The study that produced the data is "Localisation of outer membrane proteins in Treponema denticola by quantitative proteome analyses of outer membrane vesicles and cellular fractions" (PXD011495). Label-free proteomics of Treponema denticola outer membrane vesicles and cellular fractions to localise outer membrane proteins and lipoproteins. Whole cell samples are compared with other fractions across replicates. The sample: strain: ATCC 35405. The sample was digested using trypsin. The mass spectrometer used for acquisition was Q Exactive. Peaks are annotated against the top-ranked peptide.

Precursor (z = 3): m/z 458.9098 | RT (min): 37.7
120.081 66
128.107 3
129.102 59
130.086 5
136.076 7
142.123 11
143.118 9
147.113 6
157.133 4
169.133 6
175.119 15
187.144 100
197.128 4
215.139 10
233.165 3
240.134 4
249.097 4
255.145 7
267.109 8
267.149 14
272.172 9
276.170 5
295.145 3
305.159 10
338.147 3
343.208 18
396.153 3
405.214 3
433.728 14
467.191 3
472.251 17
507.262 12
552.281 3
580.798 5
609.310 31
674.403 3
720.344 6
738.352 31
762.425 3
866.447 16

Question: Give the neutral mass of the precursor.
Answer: 1373.708 Da, from (m/z − 1.00728) × 3.

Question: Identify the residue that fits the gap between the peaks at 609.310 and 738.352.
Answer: Spacing 129.042 -> glutamate (E), residue mass 129.043.

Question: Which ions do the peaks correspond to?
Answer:
| m/z | ion |
|---|---|
| 175.119 | y1 +R |
| 272.172 | y2 +P |
| 343.208 | y3 +A |
| 472.251 | y4 +E |
| 609.310 | y5 +H |
| 305.159 | y5²⁺ |
| 738.352 | y6 +E |
| 866.447 | y7 +K |
| 433.728 | y7²⁺ |
| 507.262 | y8²⁺ +F |
| 580.798 | y9²⁺ +F |
| 215.139 | b2 +TI |
| 552.281 | b9²⁺ |
| 255.145 | y2-NH3 |
| 720.344 | y6-H2O |
| 197.128 | b2-H2O |
| 187.144 | a2 |
| 249.097 | int(EH-H2O) |
| 267.109 | int(EH) |
| 267.149 | int(FF-CO) |
| 276.170 | int(FK) |
| 295.145 | int(FF) |
| 338.147 | int(HEA) |
| 396.153 | int(EHE) |
| 405.214 | int(FKE) |
| 467.191 | int(EHEA) |
| 120.081 | imm(F) |

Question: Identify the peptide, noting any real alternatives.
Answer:
1. TIFFKEHEAPR, probability 99%